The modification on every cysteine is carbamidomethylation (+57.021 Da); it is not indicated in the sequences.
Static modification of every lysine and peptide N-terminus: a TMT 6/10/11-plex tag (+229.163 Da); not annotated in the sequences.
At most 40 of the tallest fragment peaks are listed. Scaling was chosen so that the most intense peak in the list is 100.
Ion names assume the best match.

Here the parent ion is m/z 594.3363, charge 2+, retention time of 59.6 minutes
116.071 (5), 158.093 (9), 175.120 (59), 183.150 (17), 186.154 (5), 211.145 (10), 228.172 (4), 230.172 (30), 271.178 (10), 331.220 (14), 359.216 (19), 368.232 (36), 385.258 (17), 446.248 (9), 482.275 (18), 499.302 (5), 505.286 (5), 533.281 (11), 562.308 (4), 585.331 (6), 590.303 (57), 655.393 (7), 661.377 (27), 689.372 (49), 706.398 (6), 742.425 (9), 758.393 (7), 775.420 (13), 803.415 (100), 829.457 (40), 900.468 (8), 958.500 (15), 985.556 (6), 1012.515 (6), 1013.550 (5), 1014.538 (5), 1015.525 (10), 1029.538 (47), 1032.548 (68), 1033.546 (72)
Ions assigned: 175.12 y1 +R | 385.26 y3 +PL | 499.30 y4 +N | 655.39 y6 +GV | 742.43 y7 +S | 829.46 y8 +S | 359.22 b1 +E | 446.25 b2 +S | 533.28 b3 +S | 590.30 b4 +G | 689.37 b5 +V | 803.42 b6 +N | 900.47 b7 +P | 1013.55 b8 +L | 158.09 y1-NH3 | 271.18 y2-NH3 | 368.23 y3-NH3 | 482.28 y4-NH3 | 331.22 a1 | 505.29 a3 | 562.31 a4 | 661.38 a5 | 775.42 a6 | 985.56 a8 | 585.33 precursor-H2O++ | 183.15 PL-CO internal | 211.15 PL internal | 230.17 whole tag
Potential peptides:
#1 ESSGVNPLR, probability 0.99
Modifications: only the fixed ones; Molecular formula: C47[13C]4H87N14[15N]O17; Calculated mass: 1186.6509 Da; Matched intensity: 71%; Backbone bonds with an ion: 8 of 8; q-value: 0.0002; Source protein: Formate dehydrogenase, alpha subunit (Dhaf_1398, B8FNS9); Taxon: Desulfitobacterium hafniense; Neutral mass: 1186.658 Da; Residues the ladder does not order: none

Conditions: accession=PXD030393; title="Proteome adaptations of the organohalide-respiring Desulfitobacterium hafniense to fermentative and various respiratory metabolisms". The sample was obtained from Desulfitobacterium hafniense DCB-2. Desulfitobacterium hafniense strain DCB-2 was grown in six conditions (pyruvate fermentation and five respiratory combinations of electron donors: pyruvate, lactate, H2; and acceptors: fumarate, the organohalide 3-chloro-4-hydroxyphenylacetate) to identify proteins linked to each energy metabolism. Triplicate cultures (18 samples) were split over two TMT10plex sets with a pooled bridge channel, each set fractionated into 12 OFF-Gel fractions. The sample: strain: DCB-2; material: cells; extract: OFF-Gel peptide fraction; fraction: 07. Protein digestion was performed with trypsin. Acquisition: HCD on Orbitrap Fusion Lumos.